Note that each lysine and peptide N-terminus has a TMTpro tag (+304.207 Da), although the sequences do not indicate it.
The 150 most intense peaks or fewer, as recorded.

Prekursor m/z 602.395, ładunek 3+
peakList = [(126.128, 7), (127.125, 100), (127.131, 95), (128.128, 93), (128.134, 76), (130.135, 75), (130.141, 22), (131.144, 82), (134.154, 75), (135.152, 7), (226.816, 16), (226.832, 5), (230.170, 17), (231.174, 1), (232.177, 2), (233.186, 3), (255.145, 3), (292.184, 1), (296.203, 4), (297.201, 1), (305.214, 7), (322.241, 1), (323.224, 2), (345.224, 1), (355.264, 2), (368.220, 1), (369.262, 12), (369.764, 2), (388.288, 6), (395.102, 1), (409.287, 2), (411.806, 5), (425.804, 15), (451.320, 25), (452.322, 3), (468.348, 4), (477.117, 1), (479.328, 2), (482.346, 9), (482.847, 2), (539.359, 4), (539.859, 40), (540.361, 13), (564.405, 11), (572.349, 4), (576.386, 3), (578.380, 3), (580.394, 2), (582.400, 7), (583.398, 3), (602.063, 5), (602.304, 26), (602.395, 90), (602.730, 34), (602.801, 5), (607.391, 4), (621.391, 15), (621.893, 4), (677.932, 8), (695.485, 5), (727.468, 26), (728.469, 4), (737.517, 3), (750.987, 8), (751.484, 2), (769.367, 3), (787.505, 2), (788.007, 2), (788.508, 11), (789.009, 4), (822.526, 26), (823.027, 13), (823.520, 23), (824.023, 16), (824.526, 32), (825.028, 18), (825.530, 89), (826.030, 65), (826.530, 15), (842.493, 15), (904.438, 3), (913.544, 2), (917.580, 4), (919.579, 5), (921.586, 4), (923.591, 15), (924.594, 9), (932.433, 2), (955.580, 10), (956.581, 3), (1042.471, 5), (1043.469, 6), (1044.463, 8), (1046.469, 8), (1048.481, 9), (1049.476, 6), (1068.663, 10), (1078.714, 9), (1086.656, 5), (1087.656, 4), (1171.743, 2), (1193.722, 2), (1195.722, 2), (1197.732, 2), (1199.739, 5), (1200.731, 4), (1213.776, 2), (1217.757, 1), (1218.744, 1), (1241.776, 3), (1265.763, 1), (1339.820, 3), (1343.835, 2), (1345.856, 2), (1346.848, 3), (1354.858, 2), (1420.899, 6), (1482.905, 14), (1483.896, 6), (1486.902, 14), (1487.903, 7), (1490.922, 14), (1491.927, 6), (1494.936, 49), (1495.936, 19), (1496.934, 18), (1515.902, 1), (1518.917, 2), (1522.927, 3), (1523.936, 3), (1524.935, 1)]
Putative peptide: KIIDYIK - fair; or KLLDYLK - speculative
Mass alone cannot separate the I and L versions.
Neutral mass: 1804.163 Da
Ion assignments for the first candidate: tag reporter at 127.125, tag reporter at 127.131, tag reporter at 128.128, p^3 at 602.395, tag reporter at 131.144, tag reporter at 128.134, tag reporter at 134.154, tag reporter at 130.135, b4^2 at 539.859, p^3 13C at 602.730, y3 at 727.468, y1 at 451.320, tag reporter at 130.141, y4 at 842.493, b2^2 at 425.804, b5^2 at 621.391, b4^2 13C at 540.361, b1^2 at 369.262, y2 at 564.405, y5 at 955.580, y6 at 1068.663, b3^2 at 482.346, b4 at 1078.714, b6^2 at 677.932, cleaved tag at 305.214, tag reporter at 135.152, tag reporter at 126.128, y3 13C at 728.469, b5^2 13C at 621.893, b5 at 1241.776, b1 at 737.517, y1 13C at 452.322, y5 13C at 956.581, a5 at 1213.776, b1^2 13C at 369.764, b6 at 1354.858, b3^2 13C at 482.847

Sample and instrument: Digested with trypsin. Spectra were acquired on Orbitrap Fusion Lumos.